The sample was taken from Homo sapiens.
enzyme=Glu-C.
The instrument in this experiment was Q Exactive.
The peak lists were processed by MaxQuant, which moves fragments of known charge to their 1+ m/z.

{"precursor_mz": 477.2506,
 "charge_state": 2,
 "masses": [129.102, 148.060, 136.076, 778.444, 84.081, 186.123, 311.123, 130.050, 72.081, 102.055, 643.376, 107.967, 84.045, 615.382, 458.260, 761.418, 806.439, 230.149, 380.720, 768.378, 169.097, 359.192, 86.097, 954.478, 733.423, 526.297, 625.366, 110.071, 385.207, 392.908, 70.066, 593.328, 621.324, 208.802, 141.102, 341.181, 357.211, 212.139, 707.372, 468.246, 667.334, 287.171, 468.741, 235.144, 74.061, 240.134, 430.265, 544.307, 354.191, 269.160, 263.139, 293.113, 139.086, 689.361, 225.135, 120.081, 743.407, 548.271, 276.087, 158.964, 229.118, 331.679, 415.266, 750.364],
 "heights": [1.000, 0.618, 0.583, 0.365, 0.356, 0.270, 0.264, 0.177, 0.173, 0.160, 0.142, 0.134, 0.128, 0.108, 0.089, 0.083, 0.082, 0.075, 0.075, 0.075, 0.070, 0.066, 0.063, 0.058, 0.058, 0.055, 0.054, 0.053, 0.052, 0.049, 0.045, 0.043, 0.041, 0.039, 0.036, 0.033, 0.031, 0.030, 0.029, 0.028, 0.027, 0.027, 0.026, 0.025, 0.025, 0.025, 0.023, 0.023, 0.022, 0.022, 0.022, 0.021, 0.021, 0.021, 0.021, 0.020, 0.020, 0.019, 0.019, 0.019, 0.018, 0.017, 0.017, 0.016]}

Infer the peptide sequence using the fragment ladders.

The precursor has m/z 477.2506 and charge 2+, which gives a neutral mass of 952.487 Da.

The y series goes from the C-terminus, and its starting value is water plus a proton (19.018):
y1 148.060: +129.042 = E
y2 311.123: +163.063 = Y
y? 667.334: +356.211 = an unread stretch
y? 768.378: +101.044 = T
Intact peptide (MH+) less the final y ion: 185.12 = a gap (could be G + K, in either order)

b ladder as read from the N-terminus, with a proton (1.007) as the base:
b2 186.123: +185.116 = a gap (could be G + K, in either order)
b3 287.171: +101.048 = T
b4 415.266: +128.095 = K
b5 544.307: +129.041 = E
b6 643.376: +99.069 = V
b7 806.439: +163.063 = Y
From the end of the b ladder to the whole peptide (MH+, less water): 129.04 = E

Partial sequence: [gap 185.116]TKEVYE.

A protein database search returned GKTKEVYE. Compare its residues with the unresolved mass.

GK accounts for the 185.116 gap (calc. 185.116).
Total: 952.487 Da calculated, 952.487 Da from the precursor.

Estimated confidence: 99%
Matched peaks:
y(1)	148.060
immonium Y	136.076
a(7)	778.444
immonium K-NH3	84.081
b(2)	186.123
y(2)	311.123
y(1)-H2O	130.050
immonium V	72.081
immonium E	102.055
b(6)	643.376
immonium E-H2O	84.045
a(6)	615.382
int(TKEV)	458.260
b(7)	806.439
int(KT)	230.149
y(6)	768.378
b(2)-NH3	169.097
int(TKE)	359.192
b(5)-H2O	526.297
b(6)-H2O	625.366
int(TKE-H2O)	341.181
int(KEV)	357.211
int(KT-H2O)	212.139
precursor-H2O^2	468.246
y(5)	667.334
b(3)	287.171
precursor-NH3^2	468.741
int(VY-CO)	235.144
immonium T	74.061
b(5)	544.307
b(3)-H2O	269.160
int(VY)	263.139
y(2)-H2O	293.113
int(EV)	229.118
b(4)	415.266
y(6)-H2O	750.364